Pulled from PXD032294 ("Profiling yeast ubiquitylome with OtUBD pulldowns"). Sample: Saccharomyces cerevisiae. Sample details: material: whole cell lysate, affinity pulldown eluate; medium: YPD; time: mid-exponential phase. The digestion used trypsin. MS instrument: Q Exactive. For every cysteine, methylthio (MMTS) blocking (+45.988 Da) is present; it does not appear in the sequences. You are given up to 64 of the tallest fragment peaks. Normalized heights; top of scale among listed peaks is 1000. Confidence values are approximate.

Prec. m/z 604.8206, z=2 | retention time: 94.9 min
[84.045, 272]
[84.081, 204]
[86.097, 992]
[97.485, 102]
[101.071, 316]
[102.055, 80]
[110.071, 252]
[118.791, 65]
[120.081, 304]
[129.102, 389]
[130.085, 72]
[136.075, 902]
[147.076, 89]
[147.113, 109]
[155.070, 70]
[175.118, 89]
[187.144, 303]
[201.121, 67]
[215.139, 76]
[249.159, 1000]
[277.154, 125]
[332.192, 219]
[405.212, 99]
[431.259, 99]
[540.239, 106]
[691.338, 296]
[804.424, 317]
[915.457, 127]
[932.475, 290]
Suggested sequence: YIQIEMVGQK (99%)
Formula: C54H89N13O16S
Mass error: -0.4 ppm
Matched intensity: 80%
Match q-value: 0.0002
Species: Saccharomyces cerevisiae
Neutral mass: 1207.627 Da
Residues the ladder does not order: Y1-I2, E5-M6, G8-Q9
Peak annotations:
147.113: y1
332.192: y3
431.259: y4
691.338: y6
804.424: y7
932.475: y8
277.154: b2
405.212: b3
129.102: y1-H2O
130.085: y1-NH3
915.457: y8-NH3
249.159: a2
84.045: imm(E-H2O)
84.081: imm(K-NH3)
86.097: imm(L/I)
101.071: imm(Q)
102.055: imm(E)
136.075: imm(Y)